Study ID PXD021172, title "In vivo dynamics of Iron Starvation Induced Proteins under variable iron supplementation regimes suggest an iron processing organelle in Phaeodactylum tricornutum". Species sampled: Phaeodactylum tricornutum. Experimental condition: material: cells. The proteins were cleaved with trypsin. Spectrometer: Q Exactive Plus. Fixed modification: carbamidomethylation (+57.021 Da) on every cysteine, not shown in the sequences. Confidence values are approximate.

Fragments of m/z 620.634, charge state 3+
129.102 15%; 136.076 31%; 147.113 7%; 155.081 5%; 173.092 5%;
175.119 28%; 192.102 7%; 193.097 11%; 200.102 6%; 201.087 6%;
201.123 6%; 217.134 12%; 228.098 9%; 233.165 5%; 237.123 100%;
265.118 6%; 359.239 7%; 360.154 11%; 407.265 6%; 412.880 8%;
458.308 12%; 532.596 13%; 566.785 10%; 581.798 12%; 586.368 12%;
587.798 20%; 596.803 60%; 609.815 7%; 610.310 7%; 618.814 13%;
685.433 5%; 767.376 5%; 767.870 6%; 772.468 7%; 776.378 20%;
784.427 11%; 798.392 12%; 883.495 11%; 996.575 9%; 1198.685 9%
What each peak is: y1+ 175.119, y3+ 359.239, y4+ 458.308, y5+ 586.368, y6+ 685.433, y7+ 772.468, y11+ 1198.685, y14++ 798.392, y14+++ 532.596, b2+ 265.118, y8-H2O+ 883.495, a2+ 237.123, internal TV 201.123, Imm-Y 136.076
Best candidate: TYPFDPTVESVQVALR plus a calcium ion in place of two protons (+37.947 Da), site not determined (confidence 0.90)
From protein: Uncharacterized protein (PTTT1_LOCUS37588, A0A8J9X4X0); Organism: Phaeodactylum tricornutum; Measured neutral mass: 1858.880 Da